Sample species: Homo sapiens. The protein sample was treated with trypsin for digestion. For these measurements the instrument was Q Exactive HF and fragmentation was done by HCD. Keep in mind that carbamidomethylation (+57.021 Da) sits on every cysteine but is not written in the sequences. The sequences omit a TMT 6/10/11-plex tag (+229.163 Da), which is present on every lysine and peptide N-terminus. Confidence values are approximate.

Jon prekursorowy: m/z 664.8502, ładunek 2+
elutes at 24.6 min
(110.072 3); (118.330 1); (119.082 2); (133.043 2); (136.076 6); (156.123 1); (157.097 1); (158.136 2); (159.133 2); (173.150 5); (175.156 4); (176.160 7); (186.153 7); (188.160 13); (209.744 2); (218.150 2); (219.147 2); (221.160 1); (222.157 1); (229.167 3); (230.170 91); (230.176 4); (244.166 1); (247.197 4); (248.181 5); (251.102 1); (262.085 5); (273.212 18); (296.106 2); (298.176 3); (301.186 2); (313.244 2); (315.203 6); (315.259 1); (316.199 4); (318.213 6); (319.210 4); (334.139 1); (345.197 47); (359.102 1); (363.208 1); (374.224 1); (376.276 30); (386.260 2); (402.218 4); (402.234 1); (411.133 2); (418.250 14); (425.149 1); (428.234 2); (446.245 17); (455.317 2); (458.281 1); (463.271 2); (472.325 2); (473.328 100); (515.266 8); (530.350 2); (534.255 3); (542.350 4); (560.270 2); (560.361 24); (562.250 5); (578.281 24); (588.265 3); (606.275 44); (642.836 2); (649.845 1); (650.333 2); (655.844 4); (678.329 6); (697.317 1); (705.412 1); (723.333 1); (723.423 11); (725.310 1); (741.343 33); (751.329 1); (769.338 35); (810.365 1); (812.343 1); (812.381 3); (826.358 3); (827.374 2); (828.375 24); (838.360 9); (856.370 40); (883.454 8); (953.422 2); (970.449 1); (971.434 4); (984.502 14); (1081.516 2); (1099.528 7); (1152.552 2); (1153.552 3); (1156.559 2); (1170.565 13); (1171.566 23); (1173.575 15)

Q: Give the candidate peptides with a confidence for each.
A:
- DTCYSPK (almost certain)

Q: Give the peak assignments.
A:
473.33 y2
230.17 tag ion
345.20 b1
606.28 b3
856.37 b5
769.34 b4
741.34 a4
376.28 y1
560.36 y3
578.28 a3
828.38 a5
446.25 b2
418.25 a2
984.50 y6
723.42 y4
838.36 b5-H2O
883.45 y5
136.08 Imm-Y
262.09 internal-TC
655.84 p-H2O(2+)
542.35 y3-H2O
588.27 b3-H2O
411.13 internal-CYS
428.23 b2-H2O
953.42 b6
133.04 Imm-C(cam)
455.32 y2-H2O
751.33 b4-H2O
425.15 internal-TCY
251.10 internal-YS
705.41 y4-H2O

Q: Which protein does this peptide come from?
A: CD2-associated protein (CD2AP, Q9Y5K6), residues 538 to 544.

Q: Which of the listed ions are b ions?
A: b1, b2, b3, b4, b5 and b6.